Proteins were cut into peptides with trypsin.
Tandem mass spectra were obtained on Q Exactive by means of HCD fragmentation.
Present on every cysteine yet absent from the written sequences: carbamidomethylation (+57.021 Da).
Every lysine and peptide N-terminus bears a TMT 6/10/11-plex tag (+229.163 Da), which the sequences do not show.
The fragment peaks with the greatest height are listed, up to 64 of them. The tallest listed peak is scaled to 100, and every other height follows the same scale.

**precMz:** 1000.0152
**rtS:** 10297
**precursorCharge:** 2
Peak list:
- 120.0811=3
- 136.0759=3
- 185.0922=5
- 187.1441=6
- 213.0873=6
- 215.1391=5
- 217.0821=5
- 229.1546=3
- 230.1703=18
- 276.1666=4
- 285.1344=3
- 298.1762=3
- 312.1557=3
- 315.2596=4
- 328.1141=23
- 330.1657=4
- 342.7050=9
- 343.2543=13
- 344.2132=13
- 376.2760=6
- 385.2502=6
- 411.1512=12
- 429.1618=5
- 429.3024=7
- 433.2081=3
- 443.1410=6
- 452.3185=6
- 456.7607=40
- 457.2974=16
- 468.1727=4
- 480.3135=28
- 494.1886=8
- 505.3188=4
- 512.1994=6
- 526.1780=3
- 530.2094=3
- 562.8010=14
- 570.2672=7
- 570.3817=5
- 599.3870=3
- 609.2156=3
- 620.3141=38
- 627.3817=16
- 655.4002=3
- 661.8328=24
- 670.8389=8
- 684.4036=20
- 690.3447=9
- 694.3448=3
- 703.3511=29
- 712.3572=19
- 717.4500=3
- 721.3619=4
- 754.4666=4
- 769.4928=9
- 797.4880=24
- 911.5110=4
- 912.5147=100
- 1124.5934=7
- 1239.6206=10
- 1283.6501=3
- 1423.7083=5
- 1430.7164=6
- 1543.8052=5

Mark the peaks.
229.15 y2; 343.25 b1; 480.31 b2; 627.38 b3; 684.40 b4; 797.49 b5; 912.51 b6; 1124.59 b8; 562.80 b8++; 1239.62 b9; 620.31 b9++; 670.84 b10++; 721.36 b11++; 661.83 b10-H2O++; 1423.71 b11-H2O; 712.36 b11-H2O++; 315.26 a1; 452.32 a2; 599.39 a3; 769.49 a5; 185.09 DP-CO internal; 187.14 TI-CO internal; 213.09 DP internal; 215.14 TI internal; 217.08 DT internal; 285.13 HF internal; 312.16 ITD-H2O internal; 328.11 DPD internal; 330.17 ITD internal; 429.16 PDDT internal; 433.21 FGID internal; 443.14 DPDD internal; 530.21 PDDTT internal; 120.08 immonium F; 230.17 whole tag

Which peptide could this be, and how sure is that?
LHFGIDPDDTTITDLP
ID confidence: 99%

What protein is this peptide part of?
Isoaspartyl peptidase/L-asparaginase (ASRGL1, Q7L266), residues 293 to 308.

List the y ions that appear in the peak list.
y2.